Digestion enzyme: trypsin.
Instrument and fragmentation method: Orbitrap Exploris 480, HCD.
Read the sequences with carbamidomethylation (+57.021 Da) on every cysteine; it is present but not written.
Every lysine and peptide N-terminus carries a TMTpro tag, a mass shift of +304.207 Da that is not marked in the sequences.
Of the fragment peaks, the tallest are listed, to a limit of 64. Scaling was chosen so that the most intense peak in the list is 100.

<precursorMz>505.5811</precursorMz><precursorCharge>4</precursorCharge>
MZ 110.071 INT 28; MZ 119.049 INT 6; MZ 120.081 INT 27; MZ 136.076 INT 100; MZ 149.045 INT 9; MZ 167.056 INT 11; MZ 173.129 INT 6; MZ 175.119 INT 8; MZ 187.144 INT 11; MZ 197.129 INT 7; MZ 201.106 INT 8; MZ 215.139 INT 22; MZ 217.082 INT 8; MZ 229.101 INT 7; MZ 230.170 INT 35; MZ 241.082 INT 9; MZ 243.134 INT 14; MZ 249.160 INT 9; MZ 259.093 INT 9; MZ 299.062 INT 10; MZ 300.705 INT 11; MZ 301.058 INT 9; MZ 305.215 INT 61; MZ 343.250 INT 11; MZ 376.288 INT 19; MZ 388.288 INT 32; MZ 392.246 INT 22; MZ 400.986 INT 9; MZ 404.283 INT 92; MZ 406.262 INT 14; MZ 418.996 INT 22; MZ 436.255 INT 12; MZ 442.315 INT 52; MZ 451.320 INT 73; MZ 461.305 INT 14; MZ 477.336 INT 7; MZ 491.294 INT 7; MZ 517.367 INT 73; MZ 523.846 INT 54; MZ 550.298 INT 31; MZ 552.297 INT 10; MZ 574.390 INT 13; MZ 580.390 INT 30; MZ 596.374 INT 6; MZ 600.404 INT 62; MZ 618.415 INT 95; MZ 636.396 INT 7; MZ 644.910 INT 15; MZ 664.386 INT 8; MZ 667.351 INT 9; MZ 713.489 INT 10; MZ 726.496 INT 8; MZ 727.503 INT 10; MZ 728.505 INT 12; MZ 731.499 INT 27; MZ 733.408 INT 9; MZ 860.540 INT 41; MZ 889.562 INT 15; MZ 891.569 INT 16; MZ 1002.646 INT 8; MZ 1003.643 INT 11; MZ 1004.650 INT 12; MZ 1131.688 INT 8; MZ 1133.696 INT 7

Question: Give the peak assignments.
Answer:
y_1	451.320
y_2 2+	442.315
y_3 2+	523.846
y_4 2+	580.390
y_5 2+	644.910
b_1	404.283
b_2	517.367
b_3	618.415
b_4	731.499
b_5	860.540
y_5-NH3 2+	636.396
b_3-H2O	600.404
b_4-H2O	713.489
a_1	376.288
int. LT-CO	187.144
int. LT-H2O	197.129
int. LT	215.139
int. LE	243.134
int. YK	596.374
immonium Y	136.076
whole tag	305.215

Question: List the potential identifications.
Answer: VLTLELYKK - very strong

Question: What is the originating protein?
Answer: Creatine kinase M-type (CKM, P06732), residues 33 to 41.

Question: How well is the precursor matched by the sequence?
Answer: From the calculated m/z, 505.5813, an error of -0.4 ppm follows.